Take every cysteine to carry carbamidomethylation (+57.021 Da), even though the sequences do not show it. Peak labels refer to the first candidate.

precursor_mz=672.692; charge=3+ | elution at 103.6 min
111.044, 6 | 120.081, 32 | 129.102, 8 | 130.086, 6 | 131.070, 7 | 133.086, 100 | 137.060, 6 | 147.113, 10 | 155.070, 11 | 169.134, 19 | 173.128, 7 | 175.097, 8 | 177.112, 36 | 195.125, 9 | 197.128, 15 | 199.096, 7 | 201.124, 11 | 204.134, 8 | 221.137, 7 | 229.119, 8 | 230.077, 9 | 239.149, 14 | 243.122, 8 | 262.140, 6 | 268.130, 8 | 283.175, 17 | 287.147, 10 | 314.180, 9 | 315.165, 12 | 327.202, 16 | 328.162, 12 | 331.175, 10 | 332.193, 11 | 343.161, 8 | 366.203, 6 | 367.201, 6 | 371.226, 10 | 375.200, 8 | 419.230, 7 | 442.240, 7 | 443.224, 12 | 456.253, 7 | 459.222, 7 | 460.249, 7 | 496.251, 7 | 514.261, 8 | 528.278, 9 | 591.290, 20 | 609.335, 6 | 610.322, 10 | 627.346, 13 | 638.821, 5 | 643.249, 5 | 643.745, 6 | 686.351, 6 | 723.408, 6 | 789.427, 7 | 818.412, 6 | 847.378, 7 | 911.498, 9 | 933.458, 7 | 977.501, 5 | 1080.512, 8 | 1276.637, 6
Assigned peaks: nothing assigned
Interpretation: no reliable match
Neutral mass: 2015.054 Da

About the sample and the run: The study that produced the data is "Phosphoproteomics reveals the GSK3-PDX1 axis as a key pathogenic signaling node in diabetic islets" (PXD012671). Organisms in this study: Homo sapiens and Mus musculus. Sample conditions: material: pancreatic islets. Proteins were cut into peptides with trypsin. Tandem mass spectra were obtained on Q Exactive by means of HCD fragmentation.